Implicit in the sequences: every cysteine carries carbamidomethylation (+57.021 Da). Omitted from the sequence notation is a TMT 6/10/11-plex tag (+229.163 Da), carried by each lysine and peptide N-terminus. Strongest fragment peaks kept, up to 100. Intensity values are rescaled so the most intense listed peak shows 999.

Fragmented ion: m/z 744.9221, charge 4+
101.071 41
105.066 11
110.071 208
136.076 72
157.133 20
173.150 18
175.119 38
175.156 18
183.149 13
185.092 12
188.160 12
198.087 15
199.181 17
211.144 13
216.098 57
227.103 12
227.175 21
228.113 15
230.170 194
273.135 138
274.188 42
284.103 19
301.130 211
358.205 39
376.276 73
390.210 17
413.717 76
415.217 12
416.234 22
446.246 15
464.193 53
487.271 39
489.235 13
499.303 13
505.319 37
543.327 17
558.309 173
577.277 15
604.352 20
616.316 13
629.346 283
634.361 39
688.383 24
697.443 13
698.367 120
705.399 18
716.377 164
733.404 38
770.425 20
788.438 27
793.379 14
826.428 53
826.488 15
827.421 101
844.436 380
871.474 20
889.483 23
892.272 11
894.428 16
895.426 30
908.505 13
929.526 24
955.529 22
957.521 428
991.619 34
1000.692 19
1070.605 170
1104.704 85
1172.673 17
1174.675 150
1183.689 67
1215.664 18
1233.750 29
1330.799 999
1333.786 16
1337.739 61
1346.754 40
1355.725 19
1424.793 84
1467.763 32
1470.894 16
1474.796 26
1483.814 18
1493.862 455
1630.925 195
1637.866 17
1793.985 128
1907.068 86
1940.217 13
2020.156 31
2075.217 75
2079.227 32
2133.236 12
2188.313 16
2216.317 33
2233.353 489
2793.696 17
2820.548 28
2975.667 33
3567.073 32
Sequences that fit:
#1 GEAAASQLILYHYPELKEEK 99%
Mass error: +0.5 ppm; Explained intensity: 75%; Bond coverage: 18 of 19; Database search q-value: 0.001; Species: Homo sapiens; Measured neutral mass: 2975.659 Da
Fragment assignments: 101.07: imm. Q, 110.07: imm. H, 136.08: imm. Y, 198.09: internal-SQ-H2O, 199.18: internal-LI-CO, 216.10: internal-SQ, 227.10: internal-PE, 227.18: internal-LI, 230.17: intact tag, 273.14: internal-YH-CO, 301.13: internal-YH, 376.28: y1, 416.23: b2, 464.19: internal-YHY, 487.27: b3, 505.32: y2, 558.31: b4, 577.28: internal-LYHY, 629.35: b5, 634.36: y3, 688.38: a6, 697.44: internal-PELK, 698.37: b6-H2O, 716.38: b6, 733.40: b12-H2O²⁺, 826.43: b7-H2O, 826.49: internal-PELKE, 844.44: b7, 929.53: a8, 955.53: internal-PELKEE, 957.52: b8, 991.62: y4, 1070.61: b9, 1104.70: y5, 1174.68: y15²⁺, 1183.69: b10, 1233.75: y6, 1330.80: y7, 1346.75: b11, 1483.81: b12, 1493.86: y8, 1630.93: y9, 1793.99: y10, 1907.07: y11, 2020.16: y12, 2133.24: y13

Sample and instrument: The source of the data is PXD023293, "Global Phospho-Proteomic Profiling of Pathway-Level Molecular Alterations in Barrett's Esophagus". The sample was taken from Homo sapiens. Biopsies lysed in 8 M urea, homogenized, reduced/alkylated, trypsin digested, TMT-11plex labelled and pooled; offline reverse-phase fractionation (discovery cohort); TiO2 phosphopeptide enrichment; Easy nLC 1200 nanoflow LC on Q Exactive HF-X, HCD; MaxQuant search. The proteins had been digested by trypsin. Data acquired on Q Exactive HF-X. Peaks come from MaxQuant's processed lists, in which most multiply charged fragments are given as 1+.